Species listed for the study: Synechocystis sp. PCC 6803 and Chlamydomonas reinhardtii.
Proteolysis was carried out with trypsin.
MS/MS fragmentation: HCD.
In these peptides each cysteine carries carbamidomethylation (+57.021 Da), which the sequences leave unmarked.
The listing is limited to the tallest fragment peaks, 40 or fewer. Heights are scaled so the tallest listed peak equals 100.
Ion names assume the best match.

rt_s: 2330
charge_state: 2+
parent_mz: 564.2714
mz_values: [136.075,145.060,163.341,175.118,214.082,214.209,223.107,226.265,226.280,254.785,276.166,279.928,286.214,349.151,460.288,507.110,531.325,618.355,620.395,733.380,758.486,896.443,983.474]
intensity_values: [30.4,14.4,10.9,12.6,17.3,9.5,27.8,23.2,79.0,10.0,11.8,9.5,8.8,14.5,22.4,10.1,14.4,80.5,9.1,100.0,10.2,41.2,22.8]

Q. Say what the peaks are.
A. {"175.118": "y1 +R", "276.166": "y2 +T", "460.288": "y4 +AL", "531.325": "y5 +A", "618.355": "y6 +S", "733.380": "y7 +D", "896.443": "y8 +Y", "983.474": "y9 +S", "145.060": "b2 +GS", "214.082": "b3-18", "136.075": "imm. Y"}

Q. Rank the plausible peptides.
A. GSSYDSAALTR [almost certain, 99%]

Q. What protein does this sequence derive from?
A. Uncharacterized protein (CHLRE_03g145867v5, A0A2K3DVD3, Chlamydomonas reinhardtii), residues 595 to 605.

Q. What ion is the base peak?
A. m/z 733.380 is identified as y7, representing the last 7 residues (DSAALTR), charge 1+.

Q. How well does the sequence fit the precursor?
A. The theoretical value, m/z 564.2700, yields a relative error of +2.5 ppm.

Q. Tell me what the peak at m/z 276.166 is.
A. Identity of m/z 276.166: y2 - the last 2 residues (TR), charge 1+.